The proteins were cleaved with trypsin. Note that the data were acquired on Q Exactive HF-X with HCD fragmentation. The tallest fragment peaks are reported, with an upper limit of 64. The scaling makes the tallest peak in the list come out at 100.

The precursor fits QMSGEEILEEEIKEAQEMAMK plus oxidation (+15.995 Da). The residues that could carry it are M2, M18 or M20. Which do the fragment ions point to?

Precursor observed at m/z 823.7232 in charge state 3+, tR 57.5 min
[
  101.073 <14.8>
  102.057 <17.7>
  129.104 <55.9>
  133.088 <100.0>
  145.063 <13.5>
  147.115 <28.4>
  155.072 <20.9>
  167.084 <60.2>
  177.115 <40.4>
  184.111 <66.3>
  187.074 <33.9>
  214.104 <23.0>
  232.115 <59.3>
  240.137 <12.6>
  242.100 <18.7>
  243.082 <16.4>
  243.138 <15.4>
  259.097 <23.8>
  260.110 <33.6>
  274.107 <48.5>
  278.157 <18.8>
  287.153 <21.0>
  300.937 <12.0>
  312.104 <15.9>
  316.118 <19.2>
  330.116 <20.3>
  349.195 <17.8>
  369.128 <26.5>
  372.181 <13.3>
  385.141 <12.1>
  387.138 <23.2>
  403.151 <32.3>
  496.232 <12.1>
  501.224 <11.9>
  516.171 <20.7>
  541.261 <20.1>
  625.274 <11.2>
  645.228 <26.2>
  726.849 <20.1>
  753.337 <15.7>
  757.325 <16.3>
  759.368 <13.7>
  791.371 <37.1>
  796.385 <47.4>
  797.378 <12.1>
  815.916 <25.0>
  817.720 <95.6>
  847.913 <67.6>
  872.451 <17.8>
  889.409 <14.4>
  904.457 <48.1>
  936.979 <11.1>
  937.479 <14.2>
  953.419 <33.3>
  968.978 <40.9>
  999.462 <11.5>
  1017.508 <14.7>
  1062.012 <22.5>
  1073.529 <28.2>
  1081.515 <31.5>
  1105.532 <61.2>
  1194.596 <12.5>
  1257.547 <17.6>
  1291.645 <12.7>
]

Looking at y2 at 278.157 and y3 at 349.195, the match is with M18, not with M20. When tested against y14^2 at 847.913, y15^2 at 904.457 and y19^2 at 1105.532, the placement at M18 holds and the placement at M2 does not. The modified residue is M18: QMSGEEILEEEIKEAQEM[Oxidation]AMK.

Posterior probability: 99%
Fragment ions: 101.073 (a1), 102.057 (E immonium), 129.104 (y1-H2O), 145.063 (SG internal), 147.115 (y1), 187.074 (GE internal), 232.115 (a2), 242.100 (b2-H2O), 243.082 (b2-NH3), 243.138 (EI internal), 259.097 (EE internal), 260.110 (b2), 274.107 (SGE internal), 278.157 (y2), 316.118 (GEE internal), 330.116 (b3-NH3), 349.195 (y3), 372.181 (EEI internal), 387.138 (b4-NH3), 403.151 (SGEE internal), 496.232 (y4), 501.224 (LEEE internal), 541.261 (y9^2), 625.274 (y5), 645.228 (b6-NH3), 726.849 (y12^2), 753.337 (y6), 757.325 (b7-H2O), 759.368 (y13-CH4SO^2), 791.371 (y13^2), 815.916 (y14-CH4SO^2), 817.720 (precursor-H2O^3), 847.913 (y14^2), 872.451 (y15-CH4SO^2), 904.457 (y15^2), 936.979 (y16-CH4SO^2), 937.479 (y16-CH4SO^2 13C), 953.419 (y8), 968.978 (y16^2), 999.462 (b9-H2O), 1062.012 (y18^2), 1073.529 (y19-CH4SO^2), 1081.515 (y9), 1105.532 (y19^2), 1194.596 (y10), 1257.547 (b11-H2O)